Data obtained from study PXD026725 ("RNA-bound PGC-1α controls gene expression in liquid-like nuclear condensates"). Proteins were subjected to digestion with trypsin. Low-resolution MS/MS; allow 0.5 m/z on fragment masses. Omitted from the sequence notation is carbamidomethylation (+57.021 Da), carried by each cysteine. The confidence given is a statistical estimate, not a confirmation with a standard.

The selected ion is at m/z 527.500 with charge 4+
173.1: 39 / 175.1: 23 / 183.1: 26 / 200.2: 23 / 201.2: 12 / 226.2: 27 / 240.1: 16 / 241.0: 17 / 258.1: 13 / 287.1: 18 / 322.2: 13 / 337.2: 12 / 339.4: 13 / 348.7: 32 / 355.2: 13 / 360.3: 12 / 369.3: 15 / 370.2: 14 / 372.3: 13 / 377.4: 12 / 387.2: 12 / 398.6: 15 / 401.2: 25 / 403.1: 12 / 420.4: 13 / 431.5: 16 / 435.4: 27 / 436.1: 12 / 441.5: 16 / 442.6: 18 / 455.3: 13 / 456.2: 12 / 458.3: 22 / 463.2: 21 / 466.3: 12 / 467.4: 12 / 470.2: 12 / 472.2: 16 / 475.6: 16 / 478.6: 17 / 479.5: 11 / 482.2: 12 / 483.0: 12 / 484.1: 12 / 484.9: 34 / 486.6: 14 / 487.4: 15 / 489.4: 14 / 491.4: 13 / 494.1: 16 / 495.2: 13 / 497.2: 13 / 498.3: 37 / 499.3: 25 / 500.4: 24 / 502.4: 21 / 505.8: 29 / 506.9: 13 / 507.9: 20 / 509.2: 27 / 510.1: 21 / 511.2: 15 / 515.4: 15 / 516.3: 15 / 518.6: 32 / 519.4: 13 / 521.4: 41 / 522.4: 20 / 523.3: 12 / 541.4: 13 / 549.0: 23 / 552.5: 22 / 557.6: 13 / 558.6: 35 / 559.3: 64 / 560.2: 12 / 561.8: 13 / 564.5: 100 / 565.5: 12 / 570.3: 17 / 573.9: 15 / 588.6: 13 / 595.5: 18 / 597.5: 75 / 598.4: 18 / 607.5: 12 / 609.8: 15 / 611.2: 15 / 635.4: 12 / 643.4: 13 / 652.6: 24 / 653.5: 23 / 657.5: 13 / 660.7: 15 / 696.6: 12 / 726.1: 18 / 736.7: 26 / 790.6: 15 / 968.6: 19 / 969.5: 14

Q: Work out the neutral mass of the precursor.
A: 2105.971 Da, i.e. (m/z − 1.00728) × 4.

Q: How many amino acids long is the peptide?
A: Residues: 20.

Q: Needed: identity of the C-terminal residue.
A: Arginine, written R.

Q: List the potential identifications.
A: GDNLQEEQPKGSAGHGTPER [99%]

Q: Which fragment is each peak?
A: b2 (173.1), y1 (175.1), b3 (287.1), y6²⁺ (348.7), y3 (401.2), y10²⁺ (484.9), y4 (502.4), y11²⁺ (549.0), y5 (559.3), y5 M+1 (560.2), b10²⁺ or y16³⁺ (570.3), y12²⁺ (597.5), y14²⁺ (726.1), y15²⁺ (790.6), y10 (968.6), y10 M+1 (969.5)

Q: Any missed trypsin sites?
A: The chain stayed uncut after K10, which makes 1.

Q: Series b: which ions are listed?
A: b2 and b3.

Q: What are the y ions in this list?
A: y1, y3, y4, y5, y6, y10, y11, y12, y14 and y15.